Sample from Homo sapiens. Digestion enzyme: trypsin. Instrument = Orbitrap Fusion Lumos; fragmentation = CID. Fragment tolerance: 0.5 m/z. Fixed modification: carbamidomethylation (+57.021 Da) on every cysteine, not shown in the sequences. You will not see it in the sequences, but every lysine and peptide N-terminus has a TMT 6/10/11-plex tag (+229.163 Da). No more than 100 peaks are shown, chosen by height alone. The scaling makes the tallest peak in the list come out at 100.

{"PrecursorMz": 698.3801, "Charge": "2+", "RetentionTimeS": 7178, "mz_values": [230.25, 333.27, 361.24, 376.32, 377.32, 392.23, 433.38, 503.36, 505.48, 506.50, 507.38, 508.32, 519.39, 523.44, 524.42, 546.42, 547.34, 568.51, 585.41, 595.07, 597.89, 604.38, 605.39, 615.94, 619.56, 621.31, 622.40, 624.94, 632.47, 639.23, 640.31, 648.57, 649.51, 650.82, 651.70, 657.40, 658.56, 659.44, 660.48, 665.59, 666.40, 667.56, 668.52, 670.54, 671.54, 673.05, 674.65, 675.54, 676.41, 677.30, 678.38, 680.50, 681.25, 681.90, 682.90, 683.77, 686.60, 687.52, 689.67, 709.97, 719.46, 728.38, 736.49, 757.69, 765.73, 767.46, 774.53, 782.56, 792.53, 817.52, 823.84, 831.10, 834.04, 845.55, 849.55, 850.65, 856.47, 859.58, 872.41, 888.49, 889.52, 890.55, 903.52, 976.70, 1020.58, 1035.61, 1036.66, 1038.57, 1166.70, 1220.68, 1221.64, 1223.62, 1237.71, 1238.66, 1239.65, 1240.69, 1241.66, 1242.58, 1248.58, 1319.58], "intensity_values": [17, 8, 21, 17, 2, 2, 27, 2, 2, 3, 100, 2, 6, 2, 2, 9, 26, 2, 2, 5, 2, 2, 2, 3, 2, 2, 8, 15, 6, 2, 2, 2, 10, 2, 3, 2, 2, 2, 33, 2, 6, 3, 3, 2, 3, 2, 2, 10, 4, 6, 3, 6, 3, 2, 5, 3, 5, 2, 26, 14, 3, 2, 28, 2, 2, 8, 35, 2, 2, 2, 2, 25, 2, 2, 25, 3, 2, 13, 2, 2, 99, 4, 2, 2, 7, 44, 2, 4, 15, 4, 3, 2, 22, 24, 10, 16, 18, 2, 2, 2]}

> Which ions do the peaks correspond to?
376.32,y1 +K
507.38,y2 +M
622.40,y3 +D
736.49,y4 +N
849.55,y5 +I
1035.61,y6 +W
361.24,b1 +M
547.34,b2 +W
660.48,b3 +I
774.53,b4 +N
889.52,b5 +D
1020.58,b6 +M
604.38,y3-18
719.46,y4-17
333.27,a1
519.39,a2
632.47,a3
689.67,precursor-18(2+)
377.32,y1 isotope
508.32,y2 isotope
850.65,y5 isotope
890.55,b5 isotope
1036.66,y6 isotope

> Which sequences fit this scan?
MWINDMK
Estimated confidence: confident, 99%
Next best: -

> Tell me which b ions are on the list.
b1, b2, b3, b4, b5 and b6.

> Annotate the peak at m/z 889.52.
Peak at m/z 889.52, assigned b5: the first 5 residues (MWIND), charge 1+.

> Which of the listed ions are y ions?
y1, y2, y3, y4, y5 and y6.

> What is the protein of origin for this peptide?
Protein strawberry notch homolog 1 (SBNO1, A3KN83), residues 203 to 209.